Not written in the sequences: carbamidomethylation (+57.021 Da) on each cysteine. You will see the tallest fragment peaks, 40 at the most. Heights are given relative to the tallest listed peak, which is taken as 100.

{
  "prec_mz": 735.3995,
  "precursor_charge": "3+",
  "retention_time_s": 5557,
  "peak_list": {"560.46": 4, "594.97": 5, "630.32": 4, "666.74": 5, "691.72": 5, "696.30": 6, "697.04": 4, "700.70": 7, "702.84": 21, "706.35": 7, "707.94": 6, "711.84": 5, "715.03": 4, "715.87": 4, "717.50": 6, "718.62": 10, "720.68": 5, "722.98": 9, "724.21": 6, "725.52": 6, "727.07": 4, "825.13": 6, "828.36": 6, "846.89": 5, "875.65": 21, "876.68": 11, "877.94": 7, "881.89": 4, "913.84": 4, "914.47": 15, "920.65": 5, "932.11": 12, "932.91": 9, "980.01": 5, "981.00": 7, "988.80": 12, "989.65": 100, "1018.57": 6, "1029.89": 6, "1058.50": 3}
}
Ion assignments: 560.46 [y5], 1018.57 [y9], 594.97 [y11²⁺ +GL], 630.32 [y12²⁺ +A], 825.13 [y15²⁺ +EEM], 875.65 [y16²⁺ +T], 932.11 [y17²⁺ +L], 988.80 [y18²⁺ +N], 715.87 [b13²⁺]
Best candidate: VKNLTEEMAGLDETIAKLTK (0.99)
PTMs: none | Formula: C95H166N24O33S | Monoisotopic mass: 2203.1770 Da | Share of listed intensity explained: 20% | Backbone bonds with an ion: 9 of 19 | Residues whose order the peaks leave open: V1-K2, E6-M8, G10-L11, D12-E13, T14-I15, A16-K20

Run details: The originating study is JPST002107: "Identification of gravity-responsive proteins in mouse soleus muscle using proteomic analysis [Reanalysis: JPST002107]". The biological material was derived from Mus musculus. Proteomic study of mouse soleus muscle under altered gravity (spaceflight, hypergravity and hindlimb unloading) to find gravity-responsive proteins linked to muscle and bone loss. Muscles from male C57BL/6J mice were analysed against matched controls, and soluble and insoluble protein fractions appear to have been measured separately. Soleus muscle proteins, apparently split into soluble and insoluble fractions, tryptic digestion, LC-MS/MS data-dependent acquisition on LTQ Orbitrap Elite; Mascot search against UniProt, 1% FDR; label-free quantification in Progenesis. Conditions of this sample: strain: C57BL/6J; material: soleus muscle; treatment: hypergravity. Protein digestion was performed with trypsin. Instrument: LTQ Orbitrap Elite. Low-resolution MS/MS; allow 0.5 m/z on fragment masses.